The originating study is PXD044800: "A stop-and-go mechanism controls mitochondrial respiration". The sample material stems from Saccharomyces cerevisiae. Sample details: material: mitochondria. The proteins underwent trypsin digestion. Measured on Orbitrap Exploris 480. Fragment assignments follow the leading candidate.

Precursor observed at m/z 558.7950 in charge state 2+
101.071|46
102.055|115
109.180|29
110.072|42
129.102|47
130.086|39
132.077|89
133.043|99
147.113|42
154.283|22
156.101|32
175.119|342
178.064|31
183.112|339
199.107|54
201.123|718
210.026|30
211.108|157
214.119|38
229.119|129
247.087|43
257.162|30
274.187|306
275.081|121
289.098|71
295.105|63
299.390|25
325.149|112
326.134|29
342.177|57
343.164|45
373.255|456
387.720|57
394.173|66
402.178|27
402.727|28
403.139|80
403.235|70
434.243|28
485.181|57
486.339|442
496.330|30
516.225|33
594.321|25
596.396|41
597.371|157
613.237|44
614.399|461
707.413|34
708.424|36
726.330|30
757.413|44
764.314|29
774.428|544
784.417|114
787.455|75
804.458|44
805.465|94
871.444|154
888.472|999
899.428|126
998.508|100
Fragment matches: [(101.071, "Imm-Q"), (102.055, "a1"), (133.043, "Imm-C(cam)"), (175.119, "y1"), (201.123, "a2"), (211.108, "b2-H2O"), (214.119, "VN internal"), (229.119, "b2"), (247.087, "NC(cam)-CO internal"), (257.162, "y2-NH3"), (274.187, "y2"), (275.081, "NC(cam) internal"), (289.098, "C(cam)Q internal"), (325.149, "b3-H2O"), (326.134, "b3-NH3"), (343.164, "b3"), (373.255, "y3"), (387.720, "y6(2+)"), (402.178, "C(cam)QI internal"), (403.139, "NC(cam)Q internal"), (485.181, "b4-H2O"), (486.339, "y4"), (516.225, "NC(cam)QI internal"), (597.371, "y5-NH3"), (613.237, "b5-H2O"), (614.399, "y5"), (726.330, "b6-H2O"), (774.428, "y6"), (871.444, "y7-NH3"), (888.472, "y7")]
Sequence: EVNC(cam)QIVVR
Confidence: very high
Modified residues: carbamidomethylation on C4 | Molecular formula: C46H81N15O15S | Monoisotopic mass: 1115.5757 Da | Backbone bonds with an ion: 7 of 8 | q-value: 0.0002 | Protein's organism: Saccharomyces cerevisiae | Residues whose order the peaks leave open: E1-V2